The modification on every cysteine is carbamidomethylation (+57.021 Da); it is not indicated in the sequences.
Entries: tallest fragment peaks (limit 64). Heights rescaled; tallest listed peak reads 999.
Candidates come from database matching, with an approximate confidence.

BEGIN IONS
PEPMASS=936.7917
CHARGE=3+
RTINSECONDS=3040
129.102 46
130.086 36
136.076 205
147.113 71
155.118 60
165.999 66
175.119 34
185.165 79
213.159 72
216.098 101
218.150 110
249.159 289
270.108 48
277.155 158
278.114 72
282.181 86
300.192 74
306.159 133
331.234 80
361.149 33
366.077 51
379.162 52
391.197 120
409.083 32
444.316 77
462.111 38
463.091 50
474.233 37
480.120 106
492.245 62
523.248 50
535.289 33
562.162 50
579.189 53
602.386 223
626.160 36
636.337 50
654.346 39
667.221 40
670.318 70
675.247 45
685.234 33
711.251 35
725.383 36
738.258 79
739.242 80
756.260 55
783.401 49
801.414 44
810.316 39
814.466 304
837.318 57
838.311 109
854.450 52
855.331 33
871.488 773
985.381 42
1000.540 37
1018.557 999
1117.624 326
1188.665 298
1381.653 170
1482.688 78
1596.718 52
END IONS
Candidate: (ac)-SIPEEDAGKLYNTCAVFGPDGTLLAK, probable, 90%
Modifications: acetylation on the N-terminus
Formula: C124H194N30O42S
Precursor error: -5.5 ppm
Share of listed intensity explained: 65%
Backbone bonds with an ion: 10 of 25
Protein: Omega-amidase NIT2 (NIT2, Q9NQR4)
Location: 84-109
Precursor neutral mass: 2807.353 Da
Ions assigned: 129.102 (y1-H2O), 130.086 (y1-NH3), 136.076 (immonium Y), 147.113 (y1), 216.098 (int NT), 218.150 (y2), 249.159 (int LY-CO), 270.108 (int GPD), 277.155 (int LY), 278.114 (int YN), 331.234 (y3), 361.149 (int YNT-H2O), 379.162 (int YNT), 391.197 (int LYN), 444.316 (y4), 492.245 (int LYNT), 602.386 (y6), 814.466 (y8), 871.488 (y9), 1000.540 (y10-H2O), 1018.557 (y10), 1117.624 (y11), 1188.665 (y12)

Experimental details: Sampled organism(s): Homo sapiens. Fragmentation = HCD.